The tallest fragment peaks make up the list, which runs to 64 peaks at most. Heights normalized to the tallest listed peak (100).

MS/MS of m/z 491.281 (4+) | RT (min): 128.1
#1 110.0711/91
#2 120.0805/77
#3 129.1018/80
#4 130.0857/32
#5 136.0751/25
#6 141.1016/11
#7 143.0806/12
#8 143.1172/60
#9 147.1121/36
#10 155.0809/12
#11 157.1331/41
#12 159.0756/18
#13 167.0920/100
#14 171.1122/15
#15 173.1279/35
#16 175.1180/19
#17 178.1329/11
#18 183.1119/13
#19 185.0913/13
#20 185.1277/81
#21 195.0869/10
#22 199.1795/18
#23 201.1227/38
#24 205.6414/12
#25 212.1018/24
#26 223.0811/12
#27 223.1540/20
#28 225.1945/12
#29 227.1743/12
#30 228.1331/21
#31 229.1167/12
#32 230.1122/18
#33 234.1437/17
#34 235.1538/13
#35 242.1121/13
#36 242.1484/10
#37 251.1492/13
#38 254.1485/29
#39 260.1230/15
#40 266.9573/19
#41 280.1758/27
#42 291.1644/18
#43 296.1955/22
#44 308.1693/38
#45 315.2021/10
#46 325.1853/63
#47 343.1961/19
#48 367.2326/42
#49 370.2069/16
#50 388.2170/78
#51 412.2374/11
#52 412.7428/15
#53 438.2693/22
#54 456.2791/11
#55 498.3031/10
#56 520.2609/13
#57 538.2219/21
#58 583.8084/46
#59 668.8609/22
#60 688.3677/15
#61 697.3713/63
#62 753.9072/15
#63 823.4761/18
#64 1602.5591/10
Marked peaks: {"110.0711": "immonium H", "129.1018": "y1-H2O", "130.0857": "y1-NH3", "143.0806": "AA internal", "143.1172": "LG-CO internal", "147.1121": "y1", "155.0809": "PG internal", "157.1331": "a2", "159.0756": "AS internal", "171.1122": "LG internal", "173.1279": "SI-CO internal", "183.1119": "SI-H2O internal", "185.1277": "b2", "199.1795": "IL-CO internal", "201.1227": "SI internal", "212.1018": "AAS-H2O internal", "227.1743": "IL internal", "228.1331": "LGG internal", "229.1167": "LD internal", "230.1122": "AAS internal", "234.1437": "y2", "242.1121": "PGS internal", "280.1758": "IH[Carbamidomethyl]-CO internal", "291.1644": "y3", "308.1693": "IH[Carbamidomethyl] internal", "315.2021": "y6 2+", "325.1853": "b4-H2O", "343.1961": "b4", "370.2069": "y4-H2O", "388.2170": "y4", "412.2374": "y7 2+", "438.2693": "b5-H2O", "456.2791": "b5", "498.3031": "y5-H2O", "538.2219": "DDIH[Carbamidomethyl] internal", "583.8084": "y10 2+", "668.8609": "y12 2+", "688.3677": "y13-H2O 2+", "697.3713": "y13 2+", "753.9072": "y14 2+", "823.4761": "y7"}
Call: LAASILGGLDDIH[Carbamidomethyl]IKPGSK (medium, 80%) / LAASILGGLDDIHIK[Carbamidomethyl]PGSK (very low, 10%)
These differ only in where the modification sits.
Protein: rRNA 2'-O-methyltransferase fibrillarin (bma-fib-1, A0A0K0IZC8) | Protein positions: 172-190 | Organism: Brugia malayi

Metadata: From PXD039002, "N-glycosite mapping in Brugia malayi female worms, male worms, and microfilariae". Sample: Brugia malayi. Sample details: material: microfilariae; time: microfilariae; treatment: PNGase F deglycosylation in 18O water; extract: total tryptic peptides (no enrichment). Cleavage enzyme: trypsin. How were the spectra acquired? On Q Exactive, using HCD.